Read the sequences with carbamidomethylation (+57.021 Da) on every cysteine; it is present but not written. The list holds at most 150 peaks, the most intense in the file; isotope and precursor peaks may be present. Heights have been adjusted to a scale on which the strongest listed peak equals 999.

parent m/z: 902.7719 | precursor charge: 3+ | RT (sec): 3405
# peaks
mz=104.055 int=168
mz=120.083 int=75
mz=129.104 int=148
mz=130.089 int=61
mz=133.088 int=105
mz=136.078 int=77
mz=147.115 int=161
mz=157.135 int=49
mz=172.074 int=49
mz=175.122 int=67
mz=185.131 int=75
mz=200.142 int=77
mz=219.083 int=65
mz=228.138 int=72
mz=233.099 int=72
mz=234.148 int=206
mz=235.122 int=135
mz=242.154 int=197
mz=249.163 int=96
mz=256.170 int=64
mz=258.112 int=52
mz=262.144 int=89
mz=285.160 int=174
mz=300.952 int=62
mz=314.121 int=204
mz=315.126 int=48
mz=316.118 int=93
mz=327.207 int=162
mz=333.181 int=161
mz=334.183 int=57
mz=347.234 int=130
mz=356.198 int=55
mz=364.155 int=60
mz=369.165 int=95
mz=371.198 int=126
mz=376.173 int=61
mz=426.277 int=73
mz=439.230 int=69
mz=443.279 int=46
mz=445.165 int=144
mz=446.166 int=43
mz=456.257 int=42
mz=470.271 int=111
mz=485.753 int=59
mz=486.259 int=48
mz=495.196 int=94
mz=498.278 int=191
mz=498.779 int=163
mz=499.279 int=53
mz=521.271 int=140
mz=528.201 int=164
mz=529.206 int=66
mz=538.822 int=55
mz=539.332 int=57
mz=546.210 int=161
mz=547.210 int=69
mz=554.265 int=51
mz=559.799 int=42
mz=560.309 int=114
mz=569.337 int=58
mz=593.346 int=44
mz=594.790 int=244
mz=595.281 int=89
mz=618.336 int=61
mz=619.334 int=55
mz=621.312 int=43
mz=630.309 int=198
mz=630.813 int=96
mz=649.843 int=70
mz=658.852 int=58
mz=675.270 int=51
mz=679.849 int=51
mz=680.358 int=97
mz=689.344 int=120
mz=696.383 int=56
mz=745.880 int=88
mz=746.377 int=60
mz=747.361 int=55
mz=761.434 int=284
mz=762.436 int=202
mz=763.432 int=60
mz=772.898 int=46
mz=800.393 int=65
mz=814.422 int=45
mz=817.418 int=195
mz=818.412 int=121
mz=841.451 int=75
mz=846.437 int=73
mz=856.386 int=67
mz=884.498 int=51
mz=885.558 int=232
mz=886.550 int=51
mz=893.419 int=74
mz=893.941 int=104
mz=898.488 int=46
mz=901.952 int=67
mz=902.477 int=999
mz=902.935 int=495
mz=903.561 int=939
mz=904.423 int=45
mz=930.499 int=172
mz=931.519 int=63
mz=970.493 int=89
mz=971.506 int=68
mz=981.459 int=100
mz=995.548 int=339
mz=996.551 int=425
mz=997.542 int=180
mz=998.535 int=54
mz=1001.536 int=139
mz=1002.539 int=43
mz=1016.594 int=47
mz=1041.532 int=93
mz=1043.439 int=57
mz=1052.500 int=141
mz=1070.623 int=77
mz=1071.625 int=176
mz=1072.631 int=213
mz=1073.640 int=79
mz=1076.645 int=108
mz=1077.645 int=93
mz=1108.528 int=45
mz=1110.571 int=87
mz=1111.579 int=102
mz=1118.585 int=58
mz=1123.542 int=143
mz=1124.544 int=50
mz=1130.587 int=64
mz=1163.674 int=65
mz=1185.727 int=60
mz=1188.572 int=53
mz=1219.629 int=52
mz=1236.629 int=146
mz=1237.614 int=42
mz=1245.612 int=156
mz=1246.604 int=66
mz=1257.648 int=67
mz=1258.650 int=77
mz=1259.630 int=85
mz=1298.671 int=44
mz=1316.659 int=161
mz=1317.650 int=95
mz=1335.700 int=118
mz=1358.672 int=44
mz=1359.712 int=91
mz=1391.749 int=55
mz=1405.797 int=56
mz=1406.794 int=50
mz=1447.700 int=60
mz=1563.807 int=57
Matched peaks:
147.115,y1 +K
262.144,y2 +D
333.181,y3 +A
560.309,y5 +NI
817.418,y7 +QE
930.499,y8 +I
1001.536,y9 +A
1130.587,y10 +E
1245.612,y11 +D
1316.659,y12 +A
1447.700,y13 +M
172.074,b2 +NG
285.160,b3 +L
356.198,b4 +A
841.451,b8
970.493,b9 +E
485.753,b9²⁺
1041.532,b10 +A
521.271,b10²⁺
1188.572,b11 +M[+15.9949]
594.790,b11²⁺
1259.630,b12 +A
630.309,b12²⁺
129.104,y1-H2O
130.089,y1-NH3
800.393,y7-NH3
981.459,y18-NH3²⁺
621.312,b12-H2O²⁺
242.154,int(GLA)
316.118,int(ADE)
371.198,int(IQE)
486.259,int(KDEL)
104.055,immonium M
334.183,y3 iso1
630.813,b12²⁺ iso1
1002.539,y9 iso1
Hits: {"NGLAKDELEAM[+15.9949]AMADEAIQENIADK": 0.99}
Mods: oxidation on M11
Formula: C111H184N30O44S2
Calculated mass: 2705.2524 Da
Mass error: +15.3 ppm
Matched intensity: 24%
Backbone bonds with an ion: 18 of 24
Precursor neutral mass: 2705.294 Da
Order taken from the database: N1-G2, K5-L8, Q19-E20, N21-I22

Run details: The sample: material: bacterial cells; medium: meat simulation medium; time: exponential growth phase. Digestion protease: trypsin. Mass spectrometer Q Exactive HF-X, fragmentation HCD.